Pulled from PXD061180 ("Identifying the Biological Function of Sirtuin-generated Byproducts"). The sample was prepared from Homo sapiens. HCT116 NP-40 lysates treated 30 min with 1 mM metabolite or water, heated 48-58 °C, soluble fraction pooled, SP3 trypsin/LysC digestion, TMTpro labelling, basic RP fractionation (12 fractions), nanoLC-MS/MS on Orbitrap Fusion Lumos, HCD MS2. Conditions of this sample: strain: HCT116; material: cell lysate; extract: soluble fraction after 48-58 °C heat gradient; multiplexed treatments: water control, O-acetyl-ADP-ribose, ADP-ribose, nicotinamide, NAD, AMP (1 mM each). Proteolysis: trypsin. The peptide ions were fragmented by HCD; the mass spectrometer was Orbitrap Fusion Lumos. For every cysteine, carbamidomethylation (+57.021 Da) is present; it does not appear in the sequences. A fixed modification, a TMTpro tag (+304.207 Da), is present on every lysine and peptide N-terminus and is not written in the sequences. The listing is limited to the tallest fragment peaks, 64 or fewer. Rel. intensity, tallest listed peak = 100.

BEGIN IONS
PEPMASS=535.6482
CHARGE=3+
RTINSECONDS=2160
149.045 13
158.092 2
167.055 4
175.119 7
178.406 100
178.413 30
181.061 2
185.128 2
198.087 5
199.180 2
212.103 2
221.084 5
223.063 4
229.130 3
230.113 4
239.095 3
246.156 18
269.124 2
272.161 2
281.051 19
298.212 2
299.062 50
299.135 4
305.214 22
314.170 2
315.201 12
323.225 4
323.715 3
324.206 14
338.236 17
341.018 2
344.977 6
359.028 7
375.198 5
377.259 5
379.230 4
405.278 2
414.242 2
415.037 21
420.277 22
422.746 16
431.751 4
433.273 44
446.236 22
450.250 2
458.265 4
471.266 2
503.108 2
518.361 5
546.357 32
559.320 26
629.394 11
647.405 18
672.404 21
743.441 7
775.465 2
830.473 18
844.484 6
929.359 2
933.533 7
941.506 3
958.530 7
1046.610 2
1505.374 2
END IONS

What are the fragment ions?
{"175.119": "y(1)", "246.156": "y(2)", "375.198": "y(3)", "446.236": "y(4)", "559.320": "y(5)", "672.404": "y(6)", "743.441": "y(7)", "830.473": "y(8)", "958.530": "y(9)", "433.273": "b(1)", "546.357": "b(2)", "647.405": "b(3)", "775.465": "b(4)", "933.533": "b(6)", "1046.610": "b(7)", "158.092": "y(1)-NH3", "229.130": "y(2)-NH3", "941.506": "y(9)-NH3", "629.394": "b(3)-H2O", "844.484": "b(5)-H2O", "405.278": "a(1)", "518.361": "a(2)", "272.161": "internal SAL", "298.212": "internal ALL", "314.170": "internal LAE", "305.214": "whole tag"}

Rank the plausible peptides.
QITQSALLAEAR (prob. 99%)